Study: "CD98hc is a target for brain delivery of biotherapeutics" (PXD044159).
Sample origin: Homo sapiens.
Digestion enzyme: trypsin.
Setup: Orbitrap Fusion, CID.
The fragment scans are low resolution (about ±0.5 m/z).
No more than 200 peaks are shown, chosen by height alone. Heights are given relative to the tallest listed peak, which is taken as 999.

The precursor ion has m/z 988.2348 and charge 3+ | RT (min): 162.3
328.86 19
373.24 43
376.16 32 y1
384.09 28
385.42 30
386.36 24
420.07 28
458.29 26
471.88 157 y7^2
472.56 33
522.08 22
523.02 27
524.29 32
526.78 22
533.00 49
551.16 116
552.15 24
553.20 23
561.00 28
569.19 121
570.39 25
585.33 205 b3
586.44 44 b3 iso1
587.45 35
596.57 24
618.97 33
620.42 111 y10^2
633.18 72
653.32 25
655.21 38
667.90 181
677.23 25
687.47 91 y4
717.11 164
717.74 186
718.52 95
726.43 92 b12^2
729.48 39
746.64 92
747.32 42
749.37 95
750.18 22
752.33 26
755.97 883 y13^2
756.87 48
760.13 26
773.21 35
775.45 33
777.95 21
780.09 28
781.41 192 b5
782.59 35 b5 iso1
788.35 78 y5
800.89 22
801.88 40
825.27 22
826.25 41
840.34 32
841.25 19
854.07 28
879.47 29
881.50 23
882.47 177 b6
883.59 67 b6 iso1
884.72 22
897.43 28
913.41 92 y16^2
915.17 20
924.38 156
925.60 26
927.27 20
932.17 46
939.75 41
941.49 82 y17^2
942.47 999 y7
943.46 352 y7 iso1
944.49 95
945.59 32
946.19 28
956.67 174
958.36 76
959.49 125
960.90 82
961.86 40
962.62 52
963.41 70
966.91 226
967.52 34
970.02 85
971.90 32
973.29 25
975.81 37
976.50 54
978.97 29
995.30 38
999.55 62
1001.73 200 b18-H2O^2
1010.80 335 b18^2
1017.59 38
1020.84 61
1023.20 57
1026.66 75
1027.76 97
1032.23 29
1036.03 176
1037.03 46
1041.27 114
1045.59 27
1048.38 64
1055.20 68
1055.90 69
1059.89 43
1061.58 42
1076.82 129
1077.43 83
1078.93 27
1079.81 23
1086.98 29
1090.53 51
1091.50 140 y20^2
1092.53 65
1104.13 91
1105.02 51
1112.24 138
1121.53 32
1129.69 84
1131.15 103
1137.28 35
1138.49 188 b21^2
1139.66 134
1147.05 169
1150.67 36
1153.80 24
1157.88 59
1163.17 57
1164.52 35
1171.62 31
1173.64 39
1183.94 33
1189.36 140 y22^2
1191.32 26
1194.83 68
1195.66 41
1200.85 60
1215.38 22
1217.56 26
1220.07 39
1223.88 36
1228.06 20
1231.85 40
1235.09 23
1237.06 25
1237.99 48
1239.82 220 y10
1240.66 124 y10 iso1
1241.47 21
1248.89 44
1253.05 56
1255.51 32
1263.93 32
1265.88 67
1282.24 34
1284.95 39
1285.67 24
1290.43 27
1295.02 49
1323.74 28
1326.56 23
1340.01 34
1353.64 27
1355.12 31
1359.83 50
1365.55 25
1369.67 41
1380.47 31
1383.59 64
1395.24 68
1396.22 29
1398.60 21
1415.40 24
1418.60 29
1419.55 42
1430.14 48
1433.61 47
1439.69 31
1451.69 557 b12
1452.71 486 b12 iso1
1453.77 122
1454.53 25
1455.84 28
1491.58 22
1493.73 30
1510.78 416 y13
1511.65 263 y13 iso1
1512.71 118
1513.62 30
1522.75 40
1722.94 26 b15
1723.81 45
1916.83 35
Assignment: [TMT6plex]-IEIPVTPTGQSVPSSPSIPGTPTLK[TMT6plex] with an M+1 precursor, 90%
PTMs: a TMT 6/10/11-plex tag on the N-terminus and a TMT 6/10/11-plex tag on K25 | Elemental formula: C128[13C]8H227N29[15N]2O41 | Calculated monoisotopic mass: 2960.6840 Da | Cleavages seen: 11 of 24 | From protein: mRNA (2'-O-methyladenosine-N(6)-)-methyltransferase (PCIF1, Q9H4Z3) | Protein positions: 130-154 | Precursor neutral mass: 2961.683 Da (M+1 peak) | Residues whose order the peaks leave open: I1-I3, P4-V5, P7-T8, Q10-V12, P13-S15, P16-I18, P19-G20, P22-L24